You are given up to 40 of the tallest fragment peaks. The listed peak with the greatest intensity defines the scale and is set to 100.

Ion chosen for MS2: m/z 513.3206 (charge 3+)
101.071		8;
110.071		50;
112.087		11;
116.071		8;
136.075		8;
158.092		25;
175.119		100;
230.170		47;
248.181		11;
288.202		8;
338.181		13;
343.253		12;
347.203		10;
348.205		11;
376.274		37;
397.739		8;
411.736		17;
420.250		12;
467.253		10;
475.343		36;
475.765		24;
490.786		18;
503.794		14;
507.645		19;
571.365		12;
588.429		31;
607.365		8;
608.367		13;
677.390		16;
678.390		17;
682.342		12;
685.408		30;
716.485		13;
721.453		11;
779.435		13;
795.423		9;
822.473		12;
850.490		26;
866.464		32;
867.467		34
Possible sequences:
#1 (tmt)-VLENHQLVK(tmt) (98%)
Modifications: a TMT 6/10/11-plex tag on the N-terminus and a TMT 6/10/11-plex tag on K9
Error: +0.4 ppm
Matched intensity: 43%
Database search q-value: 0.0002
Ion assignments: 101.07: Q immonium, 110.07: H immonium, 230.17: tag ion, 376.27: y(1)+, 411.74: b(5)++, 467.25: b(6)-NH3++, 475.34: y(2)+, 475.77: b(6)++, 507.65: prec-NH3+++, 571.37: b(3)+, 588.43: y(3)+, 685.41: b(4)+, 716.49: y(4)+, 822.47: b(5)+

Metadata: Taxonomy: Oceanidesulfovibrio marinus. Sample conditions: run type: fraction series; strain: CS1; material: cells. Protease used: trypsin. MS/MS on Q Exactive Plus, fragmentation by HCD.